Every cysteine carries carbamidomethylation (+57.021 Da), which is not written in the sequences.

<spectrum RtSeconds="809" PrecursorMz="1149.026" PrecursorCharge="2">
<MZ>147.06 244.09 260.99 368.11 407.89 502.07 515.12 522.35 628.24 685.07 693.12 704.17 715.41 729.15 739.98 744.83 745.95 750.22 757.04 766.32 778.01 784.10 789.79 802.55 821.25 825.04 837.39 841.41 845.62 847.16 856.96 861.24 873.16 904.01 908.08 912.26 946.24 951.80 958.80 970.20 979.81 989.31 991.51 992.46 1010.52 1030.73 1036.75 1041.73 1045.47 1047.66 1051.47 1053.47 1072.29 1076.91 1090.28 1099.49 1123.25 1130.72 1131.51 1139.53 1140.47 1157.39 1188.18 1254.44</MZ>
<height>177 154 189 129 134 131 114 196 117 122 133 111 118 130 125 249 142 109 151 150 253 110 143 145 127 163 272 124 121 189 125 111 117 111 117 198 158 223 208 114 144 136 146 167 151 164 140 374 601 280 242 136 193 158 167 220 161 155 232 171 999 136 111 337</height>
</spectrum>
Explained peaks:
147.06,y1
260.99,y2
407.89,y3
522.35,y5
693.12,y8
750.22,y9
991.51,y20^2
1072.29,b10
244.09,y2-17
861.24,y10-17
502.07,b5-18
First choice: NSNFGNNRPAPYSQGGGGGGFNK
Reliability: 90%
Mods: none; Elemental formula: C97H141N33O33; Backbone bonds with an ion: 8 of 22; Protein's organism: Drosophila melanogaster; Observed mass: 2296.037 Da; Order taken from the database: N1-N3, F4-A10, P11-Q14

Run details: The study's record names Drosophila melanogaster and Homo sapiens. The study identifies INTS13 germline variants in families with an oral-facial-digital ciliopathy and tests how they affect Integrator complex assembly. These runs are affinity pull-downs from nuclear extracts of S2 cells expressing tagged wild-type INTS13, the two patient-derived INTS13 variants, or INTS15, compared with control pull-downs, to identify co-purifying Integrator subunits. Sample details: strain: S2. Digest: trypsin. The mass spectrometer used for acquisition was Orbitrap Fusion. Expect fragment mass errors of up to 0.5 m/z.